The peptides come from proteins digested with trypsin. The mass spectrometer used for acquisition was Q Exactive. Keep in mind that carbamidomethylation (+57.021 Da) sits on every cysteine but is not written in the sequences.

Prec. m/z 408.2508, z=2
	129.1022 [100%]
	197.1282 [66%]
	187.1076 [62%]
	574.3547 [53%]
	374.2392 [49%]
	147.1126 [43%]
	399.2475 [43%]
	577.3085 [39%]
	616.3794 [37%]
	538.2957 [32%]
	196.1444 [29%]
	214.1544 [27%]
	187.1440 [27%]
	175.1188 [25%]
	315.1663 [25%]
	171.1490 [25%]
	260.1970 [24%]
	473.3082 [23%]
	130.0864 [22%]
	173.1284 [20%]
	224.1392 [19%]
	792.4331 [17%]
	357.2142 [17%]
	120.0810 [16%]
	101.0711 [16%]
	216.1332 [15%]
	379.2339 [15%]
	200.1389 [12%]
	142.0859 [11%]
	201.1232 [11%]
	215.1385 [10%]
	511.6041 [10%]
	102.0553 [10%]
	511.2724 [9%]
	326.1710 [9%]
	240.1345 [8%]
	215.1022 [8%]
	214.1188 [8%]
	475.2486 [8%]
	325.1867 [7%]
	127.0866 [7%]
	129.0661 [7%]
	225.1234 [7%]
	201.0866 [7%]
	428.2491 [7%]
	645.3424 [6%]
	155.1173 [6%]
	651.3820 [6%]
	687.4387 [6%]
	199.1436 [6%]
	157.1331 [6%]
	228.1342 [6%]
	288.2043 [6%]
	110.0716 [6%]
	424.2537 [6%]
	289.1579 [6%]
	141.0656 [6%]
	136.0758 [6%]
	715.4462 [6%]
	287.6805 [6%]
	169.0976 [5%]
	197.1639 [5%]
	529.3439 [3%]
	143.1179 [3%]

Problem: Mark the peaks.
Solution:
  101.07 a1+
  129.10 y1-H2O+
  130.09 y1-NH3+
  147.11 y1+
  214.15 a2+
  224.14 b2-H2O+
  225.12 b2-NH3+
  260.20 y2+
  287.68 y5++
  315.17 int. TVN
  325.19 b3-H2O+
  326.17 b3-NH3+
  357.21 y3-NH3+
  374.24 y3+
  399.25 prec-H2O++
  424.25 b4-H2O+
  428.25 int. LTVN
  473.31 y4+
  538.30 b5-H2O+
  574.35 y5+
  651.38 b6-H2O+
  687.44 y6+

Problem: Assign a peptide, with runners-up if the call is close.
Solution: QLTVNLK [very strong, 99%]

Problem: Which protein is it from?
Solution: CD109 antigen (Cd109, Q8R422), residues 946 to 952.

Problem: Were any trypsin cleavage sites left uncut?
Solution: Missed sites: 0.

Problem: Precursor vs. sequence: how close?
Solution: Against the calculated m/z of 408.2529, the error is -5.2 ppm.